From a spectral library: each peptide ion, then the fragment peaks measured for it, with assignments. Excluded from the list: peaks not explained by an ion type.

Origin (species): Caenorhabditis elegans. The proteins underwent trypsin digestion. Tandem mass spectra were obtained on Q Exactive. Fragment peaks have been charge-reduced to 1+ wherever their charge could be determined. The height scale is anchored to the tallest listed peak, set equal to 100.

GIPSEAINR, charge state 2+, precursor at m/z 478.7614
143.1178 : 20.3 a2
157.0971 : 5.9 PS-CO internal
167.0812 : 2.2 PS-H2O internal
171.1126 : 3.3 b2
175.1187 : 5.6 y1
185.0919 : 9.5 PS internal
217.0816 : 1.1 SE internal
272.1351 : 1.5 y2-NH3
289.1611 : 2.1 y2
296.1230 : 3.5 PSE-H2O internal
314.1349 : 2.4 PSE internal
384.7031 : 2.4 y7-H2O^2
402.2457 : 4.6 y3
473.2829 : 13.4 y4
602.3248 : 21.0 y5
671.3464 : 2.0 y6-H2O
689.3567 : 48.3 y6
768.3981 : 2.4 y7-H2O
786.4102 : 100.0 y7
Chance of being right: 99%

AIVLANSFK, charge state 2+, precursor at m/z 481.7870
147.1118 : 8.2 y1
157.1334 : 100.0 a2
185.1283 : 47.2 b2
185.1648 : 9.3 IV-CO internal
213.1596 : 6.3 IV internal
284.1960 : 6.0 b3
294.1827 : 5.2 y2
381.2150 : 4.6 y3
495.2570 : 7.2 y4
566.2957 : 42.8 y5
679.3773 : 57.3 y6
778.4476 : 66.9 y7
Chance of being right: 99%

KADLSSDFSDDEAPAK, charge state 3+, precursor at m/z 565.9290
141.1021 : 2.6 AP-CO internal
147.0757 : 2.0 SS-CO internal
147.1127 : 19.6 y1
157.0607 : 6.3 SS-H2O internal
169.0971 : 8.0 AP internal
175.0712 : 7.2 SS internal
185.0557 : 2.5 SD-H2O internal
200.1391 : 5.8 b2
201.1229 : 4.1 y2-NH3
203.0664 : 15.8 SD internal
207.1127 : 1.3 FS-CO internal
218.1496 : 8.1 y2
231.0611 : 5.9 DD internal
235.1075 : 8.0 FS internal
245.0764 : 4.7 DE internal
297.1571 : 2.8 b3-H2O
297.1927 : 5.7 y3-H2O
298.1385 : 2.5 b3-NH3
315.1670 : 6.7 b3
315.2021 : 85.8 y3
316.1143 : 3.0 DEA internal
318.0935 : 4.3 SDD internal
360.1031 : 1.5 DDE internal
386.2395 : 28.4 y4
400.2563 : 2.8 a4
428.2502 : 13.4 b4
437.1630 : 1.7 SSDF internal
497.2729 : 8.7 b5-H2O
515.2819 : 26.4 b5
584.3043 : 6.3 b6-H2O
602.3124 : 3.7 b6
630.3094 : 36.8 y6
699.3294 : 10.1 b7-H2O
717.3404 : 100.0 b7
727.3199 : 2.3 y7-H2O
745.3347 : 45.6 y7
814.3536 : 4.9 y8-H2O
832.3675 : 49.6 y8
846.3989 : 1.6 b8-H2O
864.4092 : 20.1 b8
979.4426 : 2.0 y9
Chance of being right: 99%